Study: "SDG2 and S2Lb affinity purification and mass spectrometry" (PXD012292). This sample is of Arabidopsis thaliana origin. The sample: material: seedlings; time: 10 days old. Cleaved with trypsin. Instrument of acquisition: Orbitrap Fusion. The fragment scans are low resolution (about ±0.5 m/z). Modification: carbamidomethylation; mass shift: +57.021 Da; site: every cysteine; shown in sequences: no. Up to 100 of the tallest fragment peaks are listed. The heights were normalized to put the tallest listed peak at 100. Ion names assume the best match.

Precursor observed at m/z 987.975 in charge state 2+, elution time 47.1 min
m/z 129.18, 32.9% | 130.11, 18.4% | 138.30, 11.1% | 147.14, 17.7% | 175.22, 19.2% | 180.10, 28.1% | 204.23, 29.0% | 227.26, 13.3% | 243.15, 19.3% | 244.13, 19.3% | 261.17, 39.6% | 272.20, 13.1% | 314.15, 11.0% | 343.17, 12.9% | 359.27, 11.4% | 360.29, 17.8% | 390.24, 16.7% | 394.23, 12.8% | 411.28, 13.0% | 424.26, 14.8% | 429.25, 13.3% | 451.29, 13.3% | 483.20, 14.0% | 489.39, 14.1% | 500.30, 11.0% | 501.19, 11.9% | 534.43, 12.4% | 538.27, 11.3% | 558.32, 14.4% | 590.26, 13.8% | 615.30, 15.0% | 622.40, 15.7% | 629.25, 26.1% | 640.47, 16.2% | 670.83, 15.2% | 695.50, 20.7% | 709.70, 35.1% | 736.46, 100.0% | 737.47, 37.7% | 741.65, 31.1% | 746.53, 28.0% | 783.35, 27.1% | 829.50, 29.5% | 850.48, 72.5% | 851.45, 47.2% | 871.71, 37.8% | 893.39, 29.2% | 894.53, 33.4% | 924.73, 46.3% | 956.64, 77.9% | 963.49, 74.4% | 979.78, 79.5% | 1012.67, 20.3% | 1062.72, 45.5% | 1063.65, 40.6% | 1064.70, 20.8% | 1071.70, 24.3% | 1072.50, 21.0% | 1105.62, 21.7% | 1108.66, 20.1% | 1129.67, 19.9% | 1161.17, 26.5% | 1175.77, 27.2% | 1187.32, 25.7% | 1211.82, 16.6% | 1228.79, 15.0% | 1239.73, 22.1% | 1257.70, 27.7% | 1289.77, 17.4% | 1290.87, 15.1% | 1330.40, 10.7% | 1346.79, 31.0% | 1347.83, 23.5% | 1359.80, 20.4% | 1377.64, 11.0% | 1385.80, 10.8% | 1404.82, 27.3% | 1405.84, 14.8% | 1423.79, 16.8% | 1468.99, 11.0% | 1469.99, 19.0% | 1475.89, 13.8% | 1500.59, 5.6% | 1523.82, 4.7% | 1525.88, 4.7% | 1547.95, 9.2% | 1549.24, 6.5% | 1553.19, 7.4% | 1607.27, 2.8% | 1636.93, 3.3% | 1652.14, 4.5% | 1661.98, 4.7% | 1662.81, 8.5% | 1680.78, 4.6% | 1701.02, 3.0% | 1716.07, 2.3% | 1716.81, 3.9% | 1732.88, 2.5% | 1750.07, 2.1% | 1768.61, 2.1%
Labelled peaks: y1 +K 147.14; y2 +N 261.17; y3 +Y 424.26; y6 +PSQ 736.46; y7 +N 850.48; y8 +I 963.49; y9 +V 1062.72; y10 +I 1175.77; y11 +N 1289.77; y12 +G 1346.79; y13 +E 1475.89; y15 +DA 1661.98; y16 +A 1732.88; b2 +AG 129.18; b3 +N 243.15; b4 +A 314.15; b5 +D 429.25; b6 +A 500.30; b7 +E 629.25; b11 1012.67; b13 +IN 1239.73; b15 +PS 1423.79; y4-H2O 534.43; y5-NH3 622.40; b5-H2O 411.28; b6-NH3 483.20; b9-NH3 783.35; b12-NH3 1108.66; a16 1523.82; y6 M+1 737.47; y7 M+1 851.45; y11 M+1 1290.87; y12 M+1 1347.83
Best hit: AGNADAEGNIVINPSQYNK
Chance of being right: 99%
Monoisotopic mass: 1973.9443 Da | Intensity explained: 41% | Backbone bonds with an ion: 16 of 18 | Neutral mass: 1973.935 Da